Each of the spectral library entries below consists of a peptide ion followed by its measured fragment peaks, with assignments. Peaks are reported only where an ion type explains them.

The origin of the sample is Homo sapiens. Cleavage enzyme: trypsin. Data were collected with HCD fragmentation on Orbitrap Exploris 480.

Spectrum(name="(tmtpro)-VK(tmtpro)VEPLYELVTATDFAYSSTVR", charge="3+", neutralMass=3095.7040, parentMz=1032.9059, peak_mz=np.array([120.080, 136.075, 175.118, 211.143, 293.112, 305.213, 376.286, 404.281, 418.794, 462.265, 468.328, 503.248, 532.849, 549.297, 581.375, 616.331, 637.917, 712.359, 719.449, 783.397, 783.969, 836.582, 840.511, 890.045, 930.463, 931.563, 935.648, 940.569, 1045.490, 1064.691, 1146.537, 1217.574, 1274.827, 1300.611, 1318.622, 1417.690, 1530.773, 1659.816, 1822.878, 2033.013]), I=np.array([39, 36, 97, 22, 28, 47, 30, 92, 59, 21, 85, 37, 402, 49, 115, 23, 343, 72, 291, 84, 999, 40, 450, 112, 316, 85, 54, 29, 125, 151, 222, 221, 32, 33, 458, 200, 90, 49, 28, 23]), assignment=["immonium F", "immonium Y", "y1", "PL internal", "YE internal", "intact tag", "a1", "b1", "b2^2", "y4", "b3^2", "EPLY internal", "b4^2", "y5", "b5^2", "PLYEL internal", "b6^2", "y6", "b7^2", "y7", "b8^2", "b2", "b9^2", "b10^2", "y8", "b11-H2O^2", "b3", "b11^2", "y9", "b4", "y10", "y11", "b6", "y12-H2O", "y12", "y13", "y14", "y15", "y16", "y18"])
Match probability: 0.99

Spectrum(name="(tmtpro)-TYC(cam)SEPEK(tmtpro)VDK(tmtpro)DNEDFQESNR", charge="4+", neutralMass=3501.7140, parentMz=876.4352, peak_mz=np.array([175.119, 305.214, 376.194, 406.262, 569.324, 633.293, 780.361, 789.087, 816.385, 843.402, 851.950, 853.435, 871.926, 872.177, 895.386, 900.916, 908.455, 917.434, 945.429, 1033.157, 1043.181, 1138.474, 1171.524, 1253.498, 1279.649]), I=np.array([344, 211, 236, 245, 122, 124, 999, 112, 168, 398, 132, 341, 292, 332, 265, 169, 387, 110, 561, 105, 105, 534, 127, 137, 264]), assignment=["y1", "intact tag", "y3", "b1", "b2", "y5", "y6", "b12^3", "b4", "y11^2", "b9^2", "y16^3", "prec-H2O^4", "prec-NH3^4", "y7", "y12^2", "b15^3", "a5", "b5", "y20^3", "b18^3", "y9", "b7", "y10", "y16^2"])
Match probability: 0.99

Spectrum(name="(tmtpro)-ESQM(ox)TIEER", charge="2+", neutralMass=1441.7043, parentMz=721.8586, peak_mz=np.array([112.087, 158.092, 175.119, 304.161, 305.214, 434.256, 521.289, 546.287, 621.351, 630.309, 647.333, 649.348, 689.858, 732.383, 796.382, 833.428, 897.427, 945.464, 991.450, 1075.559, 1251.581]), I=np.array([16, 38, 188, 130, 48, 51, 16, 36, 33, 17, 96, 44, 999, 23, 17, 42, 22, 68, 15, 53, 17]), assignment=["immonium R-NH3", "y1-NH3", "y1", "y2", "intact tag", "b1", "b2", "y4", "a3", "y5-NH3", "y5", "b3", "prec-CH4SO^2", "b4-CH4SO", "b4", "b5-CH4SO", "b5", "y8-CH4SO", "y8-H2O", "b7-CH4SO", "b8-NH3"])
Match probability: 0.99

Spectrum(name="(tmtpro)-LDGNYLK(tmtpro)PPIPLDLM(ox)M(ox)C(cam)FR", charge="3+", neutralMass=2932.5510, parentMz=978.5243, peak_mz=np.array([120.081, 136.076, 175.119, 305.214, 390.302, 418.298, 533.324, 704.390, 706.922, 755.449, 839.459, 860.515, 867.457, 980.537, 1150.537, 1297.678, 1457.726, 1458.726]), I=np.array([679, 536, 441, 712, 160, 499, 720, 167, 999, 126, 112, 226, 179, 268, 340, 165, 434, 468]), assignment=["immonium F", "immonium Y", "y1", "intact tag", "a1", "b1", "b2", "b4", "b7^2", "b8^2", "a5", "b10^2", "b5", "b6", "y9-CH4SO", "b17-H2O^2", "y12-CH4SO", "y12-CH4SO M+1"])
Match probability: 0.99

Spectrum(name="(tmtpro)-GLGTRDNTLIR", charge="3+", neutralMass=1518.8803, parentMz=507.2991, peak_mz=np.array([112.087, 158.092, 175.119, 216.097, 271.176, 305.214, 362.235, 452.761, 475.320, 501.297, 502.336, 509.785, 523.294, 532.342, 560.307, 579.836, 599.351, 616.376, 616.849, 673.386, 713.395, 731.403, 870.483, 1028.545]), I=np.array([146, 157, 999, 70, 163, 58, 164, 562, 101, 58, 80, 94, 226, 94, 258, 66, 92, 980, 204, 104, 117, 323, 68, 198]), assignment=["immonium R-NH3", "y1-NH3", "y1", "NT internal", "y2-NH3", "intact tag", "b1", "b6^2", "b2", "prec-H2O^3", "y4", "b7^2", "y9^2", "b3", "b8^2", "y10^2", "y5-NH3", "y5", "b9^2", "b10^2", "y6-H2O", "y6", "y7-NH3", "y9-NH3"])
Match probability: 0.99